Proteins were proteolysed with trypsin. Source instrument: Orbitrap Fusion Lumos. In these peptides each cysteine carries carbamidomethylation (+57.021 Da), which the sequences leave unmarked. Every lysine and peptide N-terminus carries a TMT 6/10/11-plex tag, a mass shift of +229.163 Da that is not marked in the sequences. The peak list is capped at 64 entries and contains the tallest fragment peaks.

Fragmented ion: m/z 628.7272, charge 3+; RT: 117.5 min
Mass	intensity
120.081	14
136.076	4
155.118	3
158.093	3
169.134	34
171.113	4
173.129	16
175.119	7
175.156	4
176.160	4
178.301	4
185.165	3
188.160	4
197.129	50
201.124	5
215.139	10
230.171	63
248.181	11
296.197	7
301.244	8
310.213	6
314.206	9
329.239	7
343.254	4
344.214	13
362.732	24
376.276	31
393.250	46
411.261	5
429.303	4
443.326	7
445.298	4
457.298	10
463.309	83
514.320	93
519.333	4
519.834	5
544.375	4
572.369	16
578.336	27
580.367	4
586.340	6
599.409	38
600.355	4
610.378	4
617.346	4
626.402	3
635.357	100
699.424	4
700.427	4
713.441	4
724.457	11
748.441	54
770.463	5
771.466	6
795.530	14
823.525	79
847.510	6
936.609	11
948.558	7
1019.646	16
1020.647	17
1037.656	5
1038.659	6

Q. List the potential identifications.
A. NLGIPVITVLGDSK [99%]

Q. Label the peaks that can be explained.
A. 169.134 [int(PV-CO)], 171.113 [int(LG)], 173.129 [int(TV-CO)], 197.129 [int(PV)], 201.124 [int(TV)], 215.139 [int(IT)], 230.171 [cleaved tag], 296.197 [int(VIT-H2O)], 310.213 [int(IPV)], 314.206 [int(VIT)], 344.214 [b1], 376.276 [y1], 411.261 [int(PVIT)], 429.303 [a2], 445.298 [y2-H2O], 457.298 [b2], 463.309 [y2], 514.320 [b3], 578.336 [y3], 610.378 [b4-NH3], 617.346 [y4-H2O], 635.357 [y4], 724.457 [b5], 748.441 [y5], 795.530 [a6], 823.525 [b6], 847.510 [y6], 936.609 [b7], 948.558 [y7], 1019.646 [b8-H2O], 1020.647 [b8-H2O 13C], 1037.656 [b8], 1038.659 [b8 13C]

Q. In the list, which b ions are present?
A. b1, b2, b3, b5, b6, b7 and b8.